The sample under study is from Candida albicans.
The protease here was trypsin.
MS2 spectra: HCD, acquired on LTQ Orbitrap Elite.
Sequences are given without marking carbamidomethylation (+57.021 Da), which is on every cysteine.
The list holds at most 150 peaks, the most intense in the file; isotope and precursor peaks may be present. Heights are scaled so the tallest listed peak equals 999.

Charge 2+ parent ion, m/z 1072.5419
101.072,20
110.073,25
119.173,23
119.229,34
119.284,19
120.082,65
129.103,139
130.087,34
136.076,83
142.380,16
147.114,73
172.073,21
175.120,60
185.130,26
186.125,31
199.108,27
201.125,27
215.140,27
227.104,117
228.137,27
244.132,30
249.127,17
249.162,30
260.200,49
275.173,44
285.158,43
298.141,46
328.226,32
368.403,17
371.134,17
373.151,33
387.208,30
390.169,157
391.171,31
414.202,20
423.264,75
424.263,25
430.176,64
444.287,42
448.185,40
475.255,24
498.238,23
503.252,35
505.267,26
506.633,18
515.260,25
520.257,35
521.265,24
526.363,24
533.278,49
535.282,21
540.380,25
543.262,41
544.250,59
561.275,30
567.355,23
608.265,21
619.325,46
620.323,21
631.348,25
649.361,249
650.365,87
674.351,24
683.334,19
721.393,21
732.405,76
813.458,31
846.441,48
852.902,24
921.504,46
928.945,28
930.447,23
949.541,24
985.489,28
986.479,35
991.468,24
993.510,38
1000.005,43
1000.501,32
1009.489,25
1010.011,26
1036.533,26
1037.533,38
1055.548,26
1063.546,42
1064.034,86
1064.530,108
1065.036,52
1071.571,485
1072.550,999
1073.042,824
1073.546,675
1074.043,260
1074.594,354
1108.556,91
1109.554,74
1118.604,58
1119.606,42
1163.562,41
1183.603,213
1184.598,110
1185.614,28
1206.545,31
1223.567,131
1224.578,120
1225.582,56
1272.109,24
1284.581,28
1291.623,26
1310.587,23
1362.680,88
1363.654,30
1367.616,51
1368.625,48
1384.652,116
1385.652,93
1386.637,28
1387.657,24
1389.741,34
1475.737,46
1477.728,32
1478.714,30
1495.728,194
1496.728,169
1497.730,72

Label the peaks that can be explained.
120.082 [F immonium] | 129.103 [y1-H2O+] | 130.087 [y1-NH3+] | 136.076 [Y immonium] | 147.114 [y1+] | 260.200 [y2+] | 390.169 [internal PEY] | 391.171 [internal PEY iso1] | 423.264 [y3+] | 424.263 [y3+ iso1] | 503.252 [internal PEYL] | 520.257 [b4+] | 521.265 [b4+ iso1] | 535.282 [y4-NH3+] | 619.325 [b5+] | 620.323 [b5+ iso1] | 631.348 [y5-H2O+] | 649.361 [y5+] | 650.365 [y5+ iso1] | 732.405 [b6+] | 846.441 [b7+] | 852.902 [b15-NH3++] | 921.504 [y8+] | 985.489 [y17-H2O++] | 993.510 [b8+] | 1036.533 [y9+] | 1063.546 [prec-H2O++] | 1064.034 [prec-NH3++] | 1064.530 [prec-NH3++ iso1] | 1065.036 [prec-NH3++ iso2] | 1108.556 [b9+] | 1109.554 [b9+ iso1] | 1206.545 [b10-NH3+] | 1223.567 [b10+] | 1224.578 [b10+ iso1] | 1225.582 [b10+ iso2] | 1310.587 [b11+] | 1367.616 [b12+] | 1368.625 [b12+ iso1] | 1477.728 [b13-H2O+] | 1495.728 [b13+] | 1496.728 [b13+ iso1] | 1497.730 [b13+ iso2]

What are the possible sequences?
RFSEVLNFDDSGKPEYLK (99%)